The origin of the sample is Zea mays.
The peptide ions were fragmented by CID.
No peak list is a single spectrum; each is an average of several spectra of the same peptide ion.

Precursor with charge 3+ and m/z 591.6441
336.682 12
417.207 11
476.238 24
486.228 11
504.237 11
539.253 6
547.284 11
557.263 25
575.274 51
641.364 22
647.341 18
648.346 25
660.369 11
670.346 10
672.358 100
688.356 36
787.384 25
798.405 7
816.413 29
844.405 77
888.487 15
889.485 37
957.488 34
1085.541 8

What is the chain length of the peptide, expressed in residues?
17 amino acid residues.

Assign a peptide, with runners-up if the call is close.
#1 PTFASAIQIGDPVSVDR [99%]

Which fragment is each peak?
[(672.358, "y6"), (844.405, "y8"), (575.274, "b6"), (688.356, "b7"), (957.488, "y9"), (816.413, "b8"), (557.263, "b6-H2O"), (787.384, "y7"), (476.238, "y4"), (336.682, "y6²⁺"), (547.284, "a6"), (660.369, "a7"), (417.207, "b4"), (504.237, "b5"), (486.228, "b5-H2O"), (670.346, "b7-H2O"), (1085.541, "y10"), (798.405, "b8-H2O")]

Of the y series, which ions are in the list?
y4, y6, y7, y8, y9 and y10.

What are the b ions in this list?
b4, b5, b6, b7 and b8.

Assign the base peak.
m/z 672.358 is y6: the last 6 residues (PVSVDR), charge 1+.

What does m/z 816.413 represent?
The peak at m/z 816.413 is b8: the first 8 residues (PTFASAIQ), charge 1+.